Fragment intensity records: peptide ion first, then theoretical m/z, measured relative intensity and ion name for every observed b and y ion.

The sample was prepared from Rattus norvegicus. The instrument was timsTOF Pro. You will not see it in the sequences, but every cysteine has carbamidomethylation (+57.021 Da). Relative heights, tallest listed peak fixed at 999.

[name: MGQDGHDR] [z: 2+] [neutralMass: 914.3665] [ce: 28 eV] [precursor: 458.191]
      m/z INTENSITY       Ion
  432.155       559        b4
  484.226       999        y4
  599.253       486        y5
  626.235       596        b6
  727.312       760        y6
  741.262       412        b7
  784.333       697        y7
//

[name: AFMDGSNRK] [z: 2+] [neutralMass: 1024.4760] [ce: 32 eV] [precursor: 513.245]
      m/z INTENSITY       Ion
  219.113       204        b2
  417.257       144        y3
  465.180       209        b4
  504.289       179        y4
  561.310       999        y5
  676.337       909        y6
  723.277       163        b7
  807.378       733        y7
  954.446       187        y8
//

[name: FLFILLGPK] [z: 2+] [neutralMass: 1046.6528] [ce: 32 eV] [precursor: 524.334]
      m/z INTENSITY       Ion
  244.166       339        y2
  301.187       212        y3
  408.228       298        b3
  414.271       273        y4
  527.355       546        y5
  640.439       253        y6
  787.508       999        y7
  900.592       167        y8
//

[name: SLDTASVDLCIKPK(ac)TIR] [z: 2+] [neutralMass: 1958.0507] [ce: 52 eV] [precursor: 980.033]
      m/z INTENSITY       Ion
  288.203        94        y2
  316.150       182        b3
  417.198       410        b4
  488.235        78        b5
  559.356       103        y4
  575.267       497        b6
  656.409       999        y5
  674.336       141        b7
  784.504       506        y6
  789.362       105        b8
  897.588       155        y7
  902.447       100        b9
 1057.619       153        y8
 1062.477        48       b10
 1170.703       249        y9
 1175.561        43       b11
 1285.730       219       y10
 1303.656        52       b12
 1384.798       130       y11
 1471.830        25       y12
 1542.867       155       y13
 1643.915        96       y14
//

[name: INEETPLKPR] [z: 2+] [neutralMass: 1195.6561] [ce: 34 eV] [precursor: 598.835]
      m/z INTENSITY       Ion
  228.134       999        b2
  272.172       623        y2
  357.177       305        b3
  400.267       331        y3
  486.219       506        b4
  513.351       337        y4
  587.267        65        b5
  610.404       629        y5
  711.451       902        y6
  797.404       285        b7
  840.494       337        y7
  969.536       363        y8
 1083.579       402        y9
//

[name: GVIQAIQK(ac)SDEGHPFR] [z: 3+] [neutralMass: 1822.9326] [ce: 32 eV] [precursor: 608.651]
      m/z INTENSITY       Ion
  398.240       466        b4
  419.240       194        y3
  469.277       372        b5
  472.715       266      y8^2
  556.299       583        y4
  557.767       411      y9^2
  613.320       283        y5
  621.797       444     y10^2
  678.339       477     y11^2
  713.857       999     y12^2
  742.363       144        y6
  777.887       621     y13^2
  834.429       549     y14^2
  857.390       372        y7
  944.422       172        y8
 1114.528       311        y9
 1242.586        55       y10
//

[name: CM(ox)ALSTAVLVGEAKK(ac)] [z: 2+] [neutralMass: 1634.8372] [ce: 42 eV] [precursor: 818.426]
      m/z INTENSITY       Ion
  308.073       462        b2
  317.218       510        y2
  379.110       646        b3
  388.255       999        y3
  492.194       714        b4
  517.298       489        y4
  574.320       571        y5
  579.227       476        b5
  673.388       360        y6
  680.274       435        b6
  751.311       251        b7
  786.472       469        y7
  850.380       347        b8
  885.540       347        y8
  956.578       510        y9
  963.464       476        b9
 1057.625       143       y10
 1062.532        75       b10
 1144.657       394       y11
 1257.741       313       y12
 1328.778       170       y13
//

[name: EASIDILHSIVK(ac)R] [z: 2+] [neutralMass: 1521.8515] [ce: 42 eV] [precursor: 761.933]
      m/z INTENSITY       Ion
  288.119       318        b3
  345.224       187        y2
  401.203       287        b4
  444.293       128        y3
  516.230       290        b5
  557.377       287        y4
  629.314       176        b6
  644.409       657        y5
  742.398       360        b7
  781.468       999        y6
  879.457       156        b8
  894.552       442        y7
  966.489       138        b9
 1007.636       228        y8
 1079.573        31       b10
 1122.663       342        y9
 1178.642       166       b11
 1235.747       287       y10
 1322.779       142       y11
//

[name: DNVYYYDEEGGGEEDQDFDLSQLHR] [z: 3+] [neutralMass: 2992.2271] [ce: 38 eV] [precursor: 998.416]
      m/z INTENSITY       Ion
  230.077       462        b2
  329.146       659        b3
  492.209       999        b4
  629.812       839     y10^2
  640.353       415        y5
  655.272       490        b5
  818.336       773        b6
  844.879       509     y14^2
  873.390       905     y15^2
  901.901       226     y16^2
  933.362       377        b7
  966.422       509     y17^2
 1030.943       386     y18^2
 1088.457       462     y19^2
 1169.988       744     y20^2
 1251.520       283     y21^2
 1333.052       519     y22^2
//

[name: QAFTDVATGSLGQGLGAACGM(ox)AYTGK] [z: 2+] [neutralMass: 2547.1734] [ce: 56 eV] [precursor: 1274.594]
      m/z INTENSITY       Ion
  305.182       999        y3
  347.171       431        b3
  468.245       931        y4
  539.282       272        y5
  563.246       333        b5
  662.314       447        b6
  733.352       356        b7
  743.339       272        y7
  834.399       303        b8
  891.421       197        b9
  903.370       447        y8
  974.407       636        y9
 1045.444       386       y10
 1091.537       356       b11
 1102.466       151       y11
 1148.558       416       b12
 1276.617       166       b13
//